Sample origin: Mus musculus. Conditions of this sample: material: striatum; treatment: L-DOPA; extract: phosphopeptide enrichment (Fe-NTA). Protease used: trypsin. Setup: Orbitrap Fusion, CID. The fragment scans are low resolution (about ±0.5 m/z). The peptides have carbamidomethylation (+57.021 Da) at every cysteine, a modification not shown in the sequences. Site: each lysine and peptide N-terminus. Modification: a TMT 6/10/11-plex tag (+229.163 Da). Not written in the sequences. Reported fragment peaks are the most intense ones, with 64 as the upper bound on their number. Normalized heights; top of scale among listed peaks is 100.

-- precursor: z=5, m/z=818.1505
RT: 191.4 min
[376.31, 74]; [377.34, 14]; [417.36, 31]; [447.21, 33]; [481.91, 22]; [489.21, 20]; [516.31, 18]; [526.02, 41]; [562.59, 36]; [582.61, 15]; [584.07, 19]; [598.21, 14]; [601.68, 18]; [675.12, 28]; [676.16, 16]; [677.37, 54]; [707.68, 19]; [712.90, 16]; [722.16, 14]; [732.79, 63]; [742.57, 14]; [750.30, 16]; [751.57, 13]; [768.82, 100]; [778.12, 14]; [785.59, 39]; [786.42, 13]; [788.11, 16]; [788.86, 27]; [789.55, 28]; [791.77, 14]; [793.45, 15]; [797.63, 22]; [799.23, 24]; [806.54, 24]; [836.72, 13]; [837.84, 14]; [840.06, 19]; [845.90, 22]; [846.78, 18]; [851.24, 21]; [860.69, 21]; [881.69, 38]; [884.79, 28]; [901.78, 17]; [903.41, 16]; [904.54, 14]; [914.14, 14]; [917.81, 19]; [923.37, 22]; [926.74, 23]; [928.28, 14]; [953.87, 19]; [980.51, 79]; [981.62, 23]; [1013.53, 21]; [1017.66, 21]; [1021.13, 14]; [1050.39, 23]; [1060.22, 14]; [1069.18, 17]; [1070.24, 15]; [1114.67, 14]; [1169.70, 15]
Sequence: GQTYATEWSDDES[+79.9663]GNPFGGNEAN[+0.9840]GGANPFEDDAK
Conf.: 55%
Alternatives: GQTYATEWS[+79.9663]DDESGNPFGGNEANGGANPFEDDAK at M+1, probability 10%; GQTYATEWSDDES[+79.9663]GNPFGGN[+0.9840]EANGGANPFEDDAK, probability 5%; GQTYATEWSDDES[+79.9663]GNPFGGNEANGGANPFEDDAK at M+1, probability 5%; another sequence or form, probability 25%
Neutral mass: 4085.716 Da
Ions assigned (first sequence):
[376.31, 74] y1; [377.34, 14] y1 iso1; [417.36, 31] n/a; [447.21, 33] y2; [481.91, 22] n/a; [489.21, 20] n/a; [516.31, 18] b3; [526.02, 41] y7 2+; [562.59, 36] y3; [582.61, 15] n/a; [584.07, 19] n/a; [598.21, 14] n/a; [601.68, 18] n/a; [675.12, 28] n/a; [676.16, 16] n/a; [677.37, 54] y4; [707.68, 19] n/a; [712.90, 16] n/a; [722.16, 14] n/a; [732.79, 63] y12 2+; [742.57, 14] n/a; [750.30, 16] b5; [751.57, 13] n/a; [768.82, 100] n/a; [778.12, 14] n/a; [785.59, 39] n/a; [786.42, 13] n/a; [788.11, 16] n/a; [788.86, 27] n/a; [789.55, 28] n/a; [791.77, 14] n/a; [793.45, 15] n/a; [797.63, 22] n/a; [799.23, 24] n/a; [806.54, 24] y5; [836.72, 13] n/a; [837.84, 14] n/a; [840.06, 19] n/a; [845.90, 22] n/a; [846.78, 18] n/a; [851.24, 21] n/a; [860.69, 21] n/a; [881.69, 38] n/a; [884.79, 28] n/a; [901.78, 17] n/a; [903.41, 16] n/a; [904.54, 14] n/a; [914.14, 14] n/a; [917.81, 19] n/a; [923.37, 22] n/a; [926.74, 23] n/a; [928.28, 14] n/a; [953.87, 19] n/a; [980.51, 79] b7; [981.62, 23] b7 iso1; [1013.53, 21] n/a; [1017.66, 21] n/a; [1021.13, 14] n/a; [1050.39, 23] y7; [1060.22, 14] n/a; [1069.18, 17] y19 2+; [1070.24, 15] n/a; [1114.67, 14] n/a; [1169.70, 15] n/a